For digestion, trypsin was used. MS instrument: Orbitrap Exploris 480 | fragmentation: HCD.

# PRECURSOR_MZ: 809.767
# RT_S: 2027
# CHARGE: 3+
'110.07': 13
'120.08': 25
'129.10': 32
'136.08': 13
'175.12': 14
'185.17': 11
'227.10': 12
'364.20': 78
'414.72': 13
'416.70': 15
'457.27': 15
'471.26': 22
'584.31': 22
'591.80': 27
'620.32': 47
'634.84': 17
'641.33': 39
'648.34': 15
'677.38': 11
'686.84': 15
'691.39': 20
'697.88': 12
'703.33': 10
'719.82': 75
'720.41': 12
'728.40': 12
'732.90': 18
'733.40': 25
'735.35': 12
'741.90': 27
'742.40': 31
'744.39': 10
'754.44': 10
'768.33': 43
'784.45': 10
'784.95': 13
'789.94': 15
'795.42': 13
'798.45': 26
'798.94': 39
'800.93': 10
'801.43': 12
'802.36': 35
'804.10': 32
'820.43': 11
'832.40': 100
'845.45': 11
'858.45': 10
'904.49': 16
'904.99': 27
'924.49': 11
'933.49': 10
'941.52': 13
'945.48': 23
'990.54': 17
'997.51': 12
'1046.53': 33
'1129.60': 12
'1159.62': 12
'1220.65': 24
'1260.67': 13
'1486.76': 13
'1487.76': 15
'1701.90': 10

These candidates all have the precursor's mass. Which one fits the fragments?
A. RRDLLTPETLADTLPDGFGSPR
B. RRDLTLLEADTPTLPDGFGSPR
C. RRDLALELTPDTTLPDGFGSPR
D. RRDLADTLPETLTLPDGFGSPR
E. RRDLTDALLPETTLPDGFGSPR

Result: D, RRDLADTLPETLTLPDGFGSPR. Matched b and y fragment ions: 11 for A, 11 for B, 11 for C, 20 for D and 15 for E.

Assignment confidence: very high, 99%
Ions assigned: 175.12 is y1; 620.32 is y6; 735.35 is y7; 832.40 is y8; 416.70 is y8^2; 945.48 is y9; 1046.53 is y10; 1159.62 is y11; 1260.67 is y12; 1486.76 is y14; 364.20 is b6^2; 414.72 is b7^2; 941.52 is b8; 471.26 is b8^2; 584.31 is b10^2; 634.84 is b11^2; 691.39 is b12^2; 741.90 is b13^2; 798.45 is b14^2; 904.49 is b16^2; 686.84 is y13-17^2; 924.49 is b8-17; 732.90 is b13-18^2; 789.94 is b14-17^2; 804.10 is p-17^3; 227.10 is int. PE; 120.08 is immonium F; 733.40 is b13-18^2 isotope; 742.40 is b13^2 isotope; 798.94 is b14^2 isotope; 904.99 is b16^2 isotope; 1487.76 is y14 isotope